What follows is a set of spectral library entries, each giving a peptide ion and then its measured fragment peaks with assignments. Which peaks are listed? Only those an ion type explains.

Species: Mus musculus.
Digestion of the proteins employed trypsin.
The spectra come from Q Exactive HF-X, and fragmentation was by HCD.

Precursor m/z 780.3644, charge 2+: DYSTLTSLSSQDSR
101.07 2 imm(Q)
136.08 11 imm(Y)
171.08 7 internal-ST-H2O
175.12 5 y1
187.14 4 internal-TL-CO
189.09 4 internal-ST
215.14 5 internal-TL
251.10 52 a2
262.15 28 y2
279.10 37 b2
348.12 18 b3-H2O
366.13 8 b3
377.18 6 y3
403.22 3 internal-STLT
449.17 33 b4-H2O
467.18 5 b4
552.27 4 a5
562.25 12 b5-H2O
580.26 6 b5
588.80 3 y11-H2O^2
592.27 24 y5
632.31 3 y12-H2O^2
663.30 4 b6-H2O
679.30 59 y6
750.33 2 b7-H2O
792.39 32 y7
861.41 3 y8-H2O
863.42 3 b8-H2O
879.42 60 y8
962.45 6 y9-H2O
980.47 100 y9
1075.54 2 y10-H2O
1093.55 25 y10
1194.60 13 y11
1281.63 10 y12
Match confidence: very high